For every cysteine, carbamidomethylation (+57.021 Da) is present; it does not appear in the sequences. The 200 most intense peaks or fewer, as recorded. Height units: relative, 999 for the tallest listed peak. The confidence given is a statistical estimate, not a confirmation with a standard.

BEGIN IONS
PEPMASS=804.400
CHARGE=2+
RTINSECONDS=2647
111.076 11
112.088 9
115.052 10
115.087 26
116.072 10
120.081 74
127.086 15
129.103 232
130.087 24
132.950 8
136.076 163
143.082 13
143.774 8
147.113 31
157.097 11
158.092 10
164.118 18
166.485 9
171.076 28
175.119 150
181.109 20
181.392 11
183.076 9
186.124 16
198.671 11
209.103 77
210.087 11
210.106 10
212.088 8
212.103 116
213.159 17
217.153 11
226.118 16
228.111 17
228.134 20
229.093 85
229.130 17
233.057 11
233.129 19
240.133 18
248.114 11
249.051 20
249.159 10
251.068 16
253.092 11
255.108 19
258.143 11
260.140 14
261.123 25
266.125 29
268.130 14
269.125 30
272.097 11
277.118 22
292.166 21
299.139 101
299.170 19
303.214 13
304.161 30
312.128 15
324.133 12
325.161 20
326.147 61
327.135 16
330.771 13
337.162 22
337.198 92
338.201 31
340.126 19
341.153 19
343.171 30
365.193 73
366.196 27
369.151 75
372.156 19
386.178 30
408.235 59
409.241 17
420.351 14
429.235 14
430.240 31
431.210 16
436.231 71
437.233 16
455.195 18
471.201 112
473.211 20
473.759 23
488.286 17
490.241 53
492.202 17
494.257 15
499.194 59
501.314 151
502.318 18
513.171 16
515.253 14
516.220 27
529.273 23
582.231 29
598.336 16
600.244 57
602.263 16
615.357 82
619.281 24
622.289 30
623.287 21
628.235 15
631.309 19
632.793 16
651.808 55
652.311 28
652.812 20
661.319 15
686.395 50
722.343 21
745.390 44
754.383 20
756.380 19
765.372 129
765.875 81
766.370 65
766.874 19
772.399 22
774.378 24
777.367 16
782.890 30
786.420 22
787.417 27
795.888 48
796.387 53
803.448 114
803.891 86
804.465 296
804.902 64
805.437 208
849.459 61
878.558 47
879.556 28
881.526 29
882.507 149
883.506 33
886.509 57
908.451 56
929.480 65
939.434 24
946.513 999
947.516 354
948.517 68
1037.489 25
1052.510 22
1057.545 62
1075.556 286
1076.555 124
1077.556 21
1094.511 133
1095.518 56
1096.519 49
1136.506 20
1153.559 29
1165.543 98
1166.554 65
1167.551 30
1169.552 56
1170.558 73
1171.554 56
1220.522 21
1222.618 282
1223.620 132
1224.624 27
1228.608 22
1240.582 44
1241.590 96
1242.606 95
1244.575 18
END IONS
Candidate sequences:
1. GGNR[Deamidated]FEPYANPTKR [probable, 95%]
2. GGN[Deamidated]RFEPYANPTKR [unlikely, 5%]
The doubt is over which residue is modified.
PTMs: citrullination on R4; Elemental formula: C70H106N22O22; Theoretical neutral mass: 1606.7852 Da; Matched intensity: 42%; Taxon: Homo sapiens; Precursor neutral mass: 1606.785 Da
Ions assigned for the leading candidate: imm. R-17 at 112.088, b2 at 115.052, imm. F at 120.081, imm. Y at 136.076, y1-17 at 158.092, y1 at 175.119, internal NP at 212.103, b3 at 229.093, internal PY-28 at 233.129, internal PY at 261.123, internal FE at 277.118, y2 at 303.214, b4-17 at 369.151, b4 at 386.178, y8^2+ at 473.759, y4 at 501.314, y4 M+1 at 502.318, b5-17 at 516.220, y9-18^2+ at 529.273, y5-17 at 598.336, y5 at 615.357, y6 at 686.395, precursor-17^2+ at 795.888, precursor-17^2+ M+1 at 796.387, y7 at 849.459, y8-17 at 929.480, y8 at 946.513, y8 M+1 at 947.516, y8 M+2 at 948.517, y9-18 at 1057.545, y9 at 1075.556, y9 M+1 at 1076.555, y9 M+2 at 1077.556, y10 at 1222.618, y10 M+1 at 1223.620, y10 M+2 at 1224.624

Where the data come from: Sample origin: Homo sapiens. The proteins had been digested by trypsin. The peptide ions were fragmented by HCD.